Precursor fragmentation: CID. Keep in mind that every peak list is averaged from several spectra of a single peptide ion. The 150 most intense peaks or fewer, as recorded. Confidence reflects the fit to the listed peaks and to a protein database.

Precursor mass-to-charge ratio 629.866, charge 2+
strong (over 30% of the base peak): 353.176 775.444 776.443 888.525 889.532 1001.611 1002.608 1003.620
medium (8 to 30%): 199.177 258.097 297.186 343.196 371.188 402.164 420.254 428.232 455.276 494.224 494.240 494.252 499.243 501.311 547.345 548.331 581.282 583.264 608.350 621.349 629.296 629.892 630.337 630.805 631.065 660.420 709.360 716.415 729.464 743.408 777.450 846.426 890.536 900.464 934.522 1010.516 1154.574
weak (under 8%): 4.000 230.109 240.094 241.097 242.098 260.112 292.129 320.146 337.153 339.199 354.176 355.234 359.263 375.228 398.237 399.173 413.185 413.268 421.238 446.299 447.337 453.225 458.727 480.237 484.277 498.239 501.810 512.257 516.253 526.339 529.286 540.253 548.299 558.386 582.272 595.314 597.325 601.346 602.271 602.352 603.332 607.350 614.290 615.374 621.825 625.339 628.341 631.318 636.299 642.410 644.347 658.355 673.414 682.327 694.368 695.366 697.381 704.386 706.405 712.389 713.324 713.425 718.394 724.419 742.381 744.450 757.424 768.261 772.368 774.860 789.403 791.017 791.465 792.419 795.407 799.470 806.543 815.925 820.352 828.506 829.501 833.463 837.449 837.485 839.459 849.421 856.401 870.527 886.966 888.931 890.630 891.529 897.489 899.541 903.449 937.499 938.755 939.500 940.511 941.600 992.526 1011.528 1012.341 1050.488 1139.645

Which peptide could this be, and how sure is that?
EQILDLTSVLK
P(correct): 0.99

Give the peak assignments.
359.263 = y3; 446.299 = y4; 547.345 = y5; 660.420 = y6; 775.444 = y7; 888.525 = y8; 1001.611 = y9; 501.311 = y9(2+); 258.097 = b2; 371.188 = b3; 484.277 = b4; 712.389 = b6; 900.464 = b8; 642.410 = y6-18; 757.424 = y7-18; 870.527 = y8-18; 240.094 = b2-18; 353.176 = b3-18; 581.282 = b5-18; 582.272 = b5-17; 694.368 = b6-18; 695.366 = b6-17; 795.407 = b7-18; 230.109 = a2; 343.196 = a3; 621.349 = prec-17(2+); 355.234 = int(QIL); 455.276 = int(ILDL); 354.176 = b3-18 isotope; 501.810 = y9(2+) isotope; 776.443 = y7 isotope; 777.450 = y7 2nd isotope; 889.532 = y8 isotope; 890.536 = y8 2nd isotope; 891.529 = y8 3rd isotope; 1002.608 = y9 isotope; 1003.620 = y9 2nd isotope

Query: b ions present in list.
b2, b3, b4, b6 and b8.

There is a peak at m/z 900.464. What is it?
m/z: 900.464 | Ion: b8 | Description: the first 8 residues (EQILDLTS), charge 1+